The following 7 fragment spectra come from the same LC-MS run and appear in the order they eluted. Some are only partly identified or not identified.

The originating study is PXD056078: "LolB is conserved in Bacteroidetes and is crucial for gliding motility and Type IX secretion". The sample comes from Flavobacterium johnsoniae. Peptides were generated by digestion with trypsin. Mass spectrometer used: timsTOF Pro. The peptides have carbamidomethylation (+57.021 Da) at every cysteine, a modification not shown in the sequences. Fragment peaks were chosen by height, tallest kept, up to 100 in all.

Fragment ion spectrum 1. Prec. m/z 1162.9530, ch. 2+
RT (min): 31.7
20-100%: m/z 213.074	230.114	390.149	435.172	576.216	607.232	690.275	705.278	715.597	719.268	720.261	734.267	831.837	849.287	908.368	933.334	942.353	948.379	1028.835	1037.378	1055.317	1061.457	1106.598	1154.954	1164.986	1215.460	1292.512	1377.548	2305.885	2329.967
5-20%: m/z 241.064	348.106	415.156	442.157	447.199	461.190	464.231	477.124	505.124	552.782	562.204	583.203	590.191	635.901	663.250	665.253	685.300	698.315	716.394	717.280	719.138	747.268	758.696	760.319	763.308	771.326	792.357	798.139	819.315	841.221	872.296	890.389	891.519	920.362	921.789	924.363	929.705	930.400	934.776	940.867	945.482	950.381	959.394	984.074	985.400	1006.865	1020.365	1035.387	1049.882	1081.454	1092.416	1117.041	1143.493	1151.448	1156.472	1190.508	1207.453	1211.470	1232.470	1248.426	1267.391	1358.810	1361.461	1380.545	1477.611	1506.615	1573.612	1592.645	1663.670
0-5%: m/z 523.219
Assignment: QFNGCPDTDGDGIVDASDACPN
Assignment confidence: high, 95%
Next best: none
Modified residues: only the fixed ones
Explained intensity: 29%
Backbone bonds with an ion: 15 of 21
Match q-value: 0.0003
Measured neutral mass: 2323.891 Da
Fragment assignments: y2 at 230.114, y3 at 390.149, b4 at 447.199, y4 at 461.190, y5 at 576.216, b5-NH3 at 590.191, b5 at 607.232, y6 at 663.250, y7 at 734.267, b7 at 819.315, b8 at 920.362, y9 at 948.379, b9 at 1035.387, y10 at 1061.457, b10 at 1092.416, b11 at 1207.453, b13 at 1377.548, y15 at 1506.615, b15-H2O at 1573.612

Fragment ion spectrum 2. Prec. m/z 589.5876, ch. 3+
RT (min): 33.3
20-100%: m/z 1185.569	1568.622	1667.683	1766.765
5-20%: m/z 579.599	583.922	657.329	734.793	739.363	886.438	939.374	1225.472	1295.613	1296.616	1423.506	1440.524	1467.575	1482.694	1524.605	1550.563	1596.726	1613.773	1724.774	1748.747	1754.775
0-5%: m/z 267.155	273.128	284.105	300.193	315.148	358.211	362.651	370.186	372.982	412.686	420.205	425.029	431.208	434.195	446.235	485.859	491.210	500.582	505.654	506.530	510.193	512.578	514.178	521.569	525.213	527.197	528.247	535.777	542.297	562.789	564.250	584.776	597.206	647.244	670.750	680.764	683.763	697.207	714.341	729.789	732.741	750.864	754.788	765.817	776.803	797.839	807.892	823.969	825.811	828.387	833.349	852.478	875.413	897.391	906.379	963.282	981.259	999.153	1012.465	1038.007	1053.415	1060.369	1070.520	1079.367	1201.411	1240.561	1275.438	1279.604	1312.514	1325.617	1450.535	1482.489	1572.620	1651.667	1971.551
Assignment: VVTGVNTDDNGDFTFK plus a calcium ion in place of two protons (+37.947 Da), site not determined
Assignment confidence: low, 40%
Next best: none
Measured neutral mass: 1765.741 Da
Fragment assignments: b3 at 300.193, y4 at 542.297, p-NH3+++ at 583.922, y11-H2O++ at 647.244, y5 at 657.329, y6 at 714.341, y7 at 828.387, b9 at 939.374, b10 at 1053.415, y9-NH3 at 1079.367, b12 at 1225.472, y13-NH3 at 1450.535, y13 at 1467.575, y14 at 1568.622, y15 at 1667.683, p at 1766.765

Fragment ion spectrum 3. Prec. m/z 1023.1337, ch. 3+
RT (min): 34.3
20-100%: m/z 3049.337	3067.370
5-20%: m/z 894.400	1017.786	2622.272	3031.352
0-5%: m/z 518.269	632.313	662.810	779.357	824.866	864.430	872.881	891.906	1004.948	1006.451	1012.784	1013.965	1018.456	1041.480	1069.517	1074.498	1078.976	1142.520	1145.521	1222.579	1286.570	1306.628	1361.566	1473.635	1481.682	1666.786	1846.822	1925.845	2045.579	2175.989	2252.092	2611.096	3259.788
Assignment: TVQKPEYDNFTGTNADGSTFDFNGNTAR
Assignment confidence: high, 90%
Next best: none
Modified residues: none
Explained intensity: 65%
Backbone bonds with an ion: 11 of 27
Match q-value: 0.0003
Measured neutral mass: 3066.379 Da
Fragment assignments: y5 at 518.269, y6 at 632.313, y17++ at 872.881, y8 at 894.400, b19-H2O++ at 1004.948, b19++ at 1013.965, y9 at 1041.480, b20-NH3++ at 1078.976, y10 at 1142.520, b10 at 1222.579, y12 at 1286.570, y25-NH3++ at 1361.566, b13 at 1481.682, b15 at 1666.786, b18 at 1925.845, y24 at 2611.096, p at 3067.370

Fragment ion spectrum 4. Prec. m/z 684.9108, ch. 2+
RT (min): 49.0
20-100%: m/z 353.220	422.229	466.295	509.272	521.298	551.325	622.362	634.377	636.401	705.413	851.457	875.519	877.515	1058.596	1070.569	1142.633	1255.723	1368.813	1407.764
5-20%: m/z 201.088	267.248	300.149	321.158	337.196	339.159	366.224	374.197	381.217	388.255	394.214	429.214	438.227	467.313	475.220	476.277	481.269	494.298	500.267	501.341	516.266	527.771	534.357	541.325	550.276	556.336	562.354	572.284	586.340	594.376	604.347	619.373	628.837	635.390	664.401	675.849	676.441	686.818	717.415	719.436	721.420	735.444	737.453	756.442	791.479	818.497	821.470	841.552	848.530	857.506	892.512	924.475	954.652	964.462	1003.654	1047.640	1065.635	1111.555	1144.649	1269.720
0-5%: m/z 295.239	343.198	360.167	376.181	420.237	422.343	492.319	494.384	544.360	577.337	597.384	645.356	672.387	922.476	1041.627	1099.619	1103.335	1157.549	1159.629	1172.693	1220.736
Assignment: ILN(-17.03)GLGIAIVSTSK
Assignment confidence: moderate, 70%
Next best: none
Measured neutral mass: 1367.807 Da
Fragment assignments: a4 at 353.220, b4 at 381.217, y4 at 422.229, b5 at 494.298, y5 at 521.298, b6 at 551.325, y13-H2O++ at 619.373, y6 at 634.377, b7 at 664.401, y7 at 705.413, b8 at 735.444, y8 at 818.497, b9 at 848.530, y9-H2O at 857.506, y9 at 875.519, y12 at 1142.633, y13 at 1255.723, p at 1368.813

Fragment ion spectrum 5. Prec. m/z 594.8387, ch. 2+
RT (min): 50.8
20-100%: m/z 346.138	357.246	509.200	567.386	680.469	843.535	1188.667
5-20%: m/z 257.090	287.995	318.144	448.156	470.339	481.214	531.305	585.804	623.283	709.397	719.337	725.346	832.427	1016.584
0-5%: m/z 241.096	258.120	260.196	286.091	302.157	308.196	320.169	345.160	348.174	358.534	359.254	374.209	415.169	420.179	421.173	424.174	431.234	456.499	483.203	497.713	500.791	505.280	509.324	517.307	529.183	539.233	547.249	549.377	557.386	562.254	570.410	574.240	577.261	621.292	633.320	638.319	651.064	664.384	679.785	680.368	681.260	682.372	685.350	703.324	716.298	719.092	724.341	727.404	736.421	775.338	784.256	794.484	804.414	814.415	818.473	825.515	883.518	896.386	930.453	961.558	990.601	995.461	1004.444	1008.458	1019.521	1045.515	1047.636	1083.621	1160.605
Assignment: N(-17.03)TFYLPIPLK
Assignment confidence: moderate, 75%
Next best: none
Measured neutral mass: 1187.663 Da
Fragment assignments: y2 at 260.196, int. PIP at 308.196, a3 at 318.144, b3 at 346.138, y3 at 357.246, int. YLP at 374.209, y4 at 470.339, b4 at 509.200, y5 at 567.386, y6 at 680.469, b6 at 719.337, b7-H2O at 814.415, b7 at 832.427, y7 at 843.535, y8 at 990.601, p at 1188.667

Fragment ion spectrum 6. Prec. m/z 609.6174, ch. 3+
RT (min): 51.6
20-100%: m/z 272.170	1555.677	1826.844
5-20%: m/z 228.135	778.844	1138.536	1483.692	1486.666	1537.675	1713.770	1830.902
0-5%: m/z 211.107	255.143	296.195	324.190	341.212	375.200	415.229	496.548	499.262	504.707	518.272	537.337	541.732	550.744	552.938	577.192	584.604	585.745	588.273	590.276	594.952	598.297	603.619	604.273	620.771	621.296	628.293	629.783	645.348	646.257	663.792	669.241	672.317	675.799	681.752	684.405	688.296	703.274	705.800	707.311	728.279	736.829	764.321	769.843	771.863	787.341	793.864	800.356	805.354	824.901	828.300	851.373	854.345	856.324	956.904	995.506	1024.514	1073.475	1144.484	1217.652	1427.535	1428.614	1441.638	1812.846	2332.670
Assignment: LNIPVFAMVDTNSDPR with a calcium ion in place of two protons (+37.947 Da); the site is not settled
Assignment confidence: high, 90%
Next best: none
Measured neutral mass: 1825.830 Da
Fragment assignments: b2-NH3 at 211.107, b2 at 228.135, y2-NH3 at 255.143, y2 at 272.170, b3-NH3 at 324.190, b3 at 341.212, b5 at 537.337, y5 at 588.273, p-H2O+++ at 603.619, b6 at 684.405, y14++ at 800.356, b10 at 1138.536, b14-H2O at 1537.675, b14 at 1555.677, y15 at 1713.770, p at 1826.844

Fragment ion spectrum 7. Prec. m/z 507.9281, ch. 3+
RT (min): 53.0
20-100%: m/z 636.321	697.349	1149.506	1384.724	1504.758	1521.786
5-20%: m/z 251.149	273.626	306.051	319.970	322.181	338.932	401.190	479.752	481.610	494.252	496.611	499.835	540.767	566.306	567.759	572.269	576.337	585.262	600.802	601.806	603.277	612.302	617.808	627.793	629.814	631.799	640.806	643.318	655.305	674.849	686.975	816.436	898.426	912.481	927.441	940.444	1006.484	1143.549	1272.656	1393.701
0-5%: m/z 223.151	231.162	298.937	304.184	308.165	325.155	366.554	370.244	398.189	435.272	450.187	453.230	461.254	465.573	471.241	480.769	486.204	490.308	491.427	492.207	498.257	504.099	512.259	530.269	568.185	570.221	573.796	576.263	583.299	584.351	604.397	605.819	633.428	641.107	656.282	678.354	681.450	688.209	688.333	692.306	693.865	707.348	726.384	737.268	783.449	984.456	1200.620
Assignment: HLALMPYVADLLK and a calcium ion in place of two protons (+37.947 Da), position not fixed by the fragments
Assignment confidence: high, 85%
Next best: none
Measured neutral mass: 1520.762 Da
Fragment assignments: a2 at 223.151, b2 at 251.149, b3 at 322.181, b4 at 435.272, b5 at 566.306, y10++ at 600.802, b11++ at 631.799, y11++ at 636.321, y6-H2O at 678.354, b12++ at 688.333, b10 at 1149.506, y10 at 1200.620, y12 at 1384.724, p at 1521.786